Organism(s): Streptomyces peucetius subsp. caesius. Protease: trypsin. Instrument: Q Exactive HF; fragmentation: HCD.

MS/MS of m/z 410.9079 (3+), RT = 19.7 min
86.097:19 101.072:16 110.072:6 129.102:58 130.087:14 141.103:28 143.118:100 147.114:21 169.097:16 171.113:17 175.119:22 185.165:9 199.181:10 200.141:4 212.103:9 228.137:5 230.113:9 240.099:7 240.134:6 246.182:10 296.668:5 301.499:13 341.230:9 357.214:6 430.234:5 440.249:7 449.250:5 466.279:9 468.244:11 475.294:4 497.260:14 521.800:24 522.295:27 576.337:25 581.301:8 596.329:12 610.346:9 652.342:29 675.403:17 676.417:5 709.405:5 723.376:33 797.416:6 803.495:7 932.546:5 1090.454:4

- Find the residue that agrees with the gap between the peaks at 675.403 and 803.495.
  The spacing of 128.092 matches lysine (K), whose residue mass is 128.095.

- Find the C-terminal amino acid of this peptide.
  Lysine, symbol K.

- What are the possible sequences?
  1) AVQEKVTTQVK: 99%

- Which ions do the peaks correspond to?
  101.072: immonium Q; 129.102: y1-H2O; 130.087: y1-NH3; 143.118: a2; 147.114: y1; 171.113: b2; 200.141: int(VQ-CO); 212.103: int(TQ-H2O); 228.137: int(VQ); 230.113: int(TQ); 246.182: y2; 357.214: y3-NH3; 430.234: int(VTTQ); 475.294: y4; 521.800: y9-H2O²⁺; 522.295: y9-NH3²⁺; 576.337: y5; 675.403: y6; 803.495: y7; 932.546: y8

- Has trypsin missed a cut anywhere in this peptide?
  1, on the C-terminal side of K5.

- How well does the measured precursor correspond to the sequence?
  Error in ppm: +3.2 (calculated m/z 410.9066).

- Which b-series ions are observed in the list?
  b2.